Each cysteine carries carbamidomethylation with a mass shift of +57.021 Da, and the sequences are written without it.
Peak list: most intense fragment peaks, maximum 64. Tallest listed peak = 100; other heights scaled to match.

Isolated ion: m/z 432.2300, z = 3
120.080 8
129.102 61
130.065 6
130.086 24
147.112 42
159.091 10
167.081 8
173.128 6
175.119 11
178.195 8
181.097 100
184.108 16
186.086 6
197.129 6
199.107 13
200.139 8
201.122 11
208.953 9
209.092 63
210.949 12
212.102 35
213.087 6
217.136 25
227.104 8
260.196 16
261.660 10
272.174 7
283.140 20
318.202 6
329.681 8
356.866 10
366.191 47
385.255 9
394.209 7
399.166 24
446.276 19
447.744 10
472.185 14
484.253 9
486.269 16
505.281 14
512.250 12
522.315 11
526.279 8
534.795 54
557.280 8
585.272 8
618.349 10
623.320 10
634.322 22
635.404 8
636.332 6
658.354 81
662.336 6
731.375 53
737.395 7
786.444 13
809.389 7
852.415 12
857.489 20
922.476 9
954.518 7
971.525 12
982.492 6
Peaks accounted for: 147.112 is y(1); 260.196 is y(2); 446.276 is y(3); 658.354 is y(5); 329.681 is y(5)++; 786.444 is y(6); 857.489 is y(7); 971.525 is y(8); 486.269 is y(8)++; 534.795 is y(9)++; 356.866 is y(9)+++; 227.104 is b(2); 129.102 is y(1)-H2O; 130.086 is y(1)-NH3; 954.518 is y(8)-NH3; 526.279 is y(9)-NH3++; 209.092 is b(2)-H2O; 199.107 is a(2); 283.140 is int(PNA); 399.166 is int(PDW); 512.250 is int(PDWL); 159.091 is imm. W
Candidate: EPPNAKPDWLK (99%)
Chemical formula: C60H91N15O17
Share of listed intensity explained: 48%
Bonds covered: 8 of 10
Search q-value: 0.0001
Organism: Homo sapiens
Order not shown by the fragments: E1-P2, P7-D8

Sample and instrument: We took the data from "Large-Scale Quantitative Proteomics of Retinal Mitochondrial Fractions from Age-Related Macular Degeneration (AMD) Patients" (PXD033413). Biological source: Homo sapiens. Sample conditions: material: retinal pigment epithelium, organelle-enriched fraction; clinical group: no AMD (Minnesota Grading System stage 1). Proteins were proteolysed with trypsin. Tandem mass spectra were obtained on Orbitrap Fusion Lumos.